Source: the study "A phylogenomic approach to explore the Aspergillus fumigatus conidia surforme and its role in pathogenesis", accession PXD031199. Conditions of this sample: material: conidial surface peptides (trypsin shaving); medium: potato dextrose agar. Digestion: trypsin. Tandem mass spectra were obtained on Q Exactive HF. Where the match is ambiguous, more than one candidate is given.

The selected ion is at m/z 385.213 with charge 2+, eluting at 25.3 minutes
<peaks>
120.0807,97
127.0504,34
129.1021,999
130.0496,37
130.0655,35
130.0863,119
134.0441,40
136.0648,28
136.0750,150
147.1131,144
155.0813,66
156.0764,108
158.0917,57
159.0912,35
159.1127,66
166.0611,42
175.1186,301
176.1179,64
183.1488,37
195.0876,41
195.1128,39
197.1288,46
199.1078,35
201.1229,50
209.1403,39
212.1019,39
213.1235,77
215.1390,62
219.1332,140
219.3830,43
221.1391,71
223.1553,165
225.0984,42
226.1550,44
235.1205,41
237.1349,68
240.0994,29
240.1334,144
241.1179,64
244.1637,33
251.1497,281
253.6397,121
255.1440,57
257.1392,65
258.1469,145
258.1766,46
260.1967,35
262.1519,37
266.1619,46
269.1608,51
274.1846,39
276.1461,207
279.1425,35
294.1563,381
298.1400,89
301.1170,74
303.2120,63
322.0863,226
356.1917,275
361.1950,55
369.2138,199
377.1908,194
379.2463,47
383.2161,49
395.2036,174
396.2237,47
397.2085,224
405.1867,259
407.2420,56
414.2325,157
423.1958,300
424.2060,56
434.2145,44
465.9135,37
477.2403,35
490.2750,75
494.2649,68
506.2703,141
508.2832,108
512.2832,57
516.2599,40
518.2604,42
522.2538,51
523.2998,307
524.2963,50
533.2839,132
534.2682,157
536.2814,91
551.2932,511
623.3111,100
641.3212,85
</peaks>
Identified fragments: 199.1078 b4-NH3(2+) | 201.1229 y2-H2O | 219.1332 y2 | 240.1334 b2-H2O | 241.1179 b2-NH3 | 258.1469 b2 | 276.1461 b5(2+) | 294.1563 int. GVH | 298.1400 b3-NH3 | 356.1917 y3 | 396.2237 b4-H2O | 397.2085 b4-NH3 | 407.2420 int. GVHL | 414.2325 b4 | 423.1958 int. EGVH | 494.2649 y5-H2O | 512.2832 y5 | 523.2998 a5 | 533.2839 b5-H2O | 534.2682 b5-NH3 | 551.2932 b5 | 623.3111 y6-H2O | 641.3212 y6
Match: KEGVHLS
Estimated confidence: likely
Competing matches: n/a
Neutral mass: 768.411 Da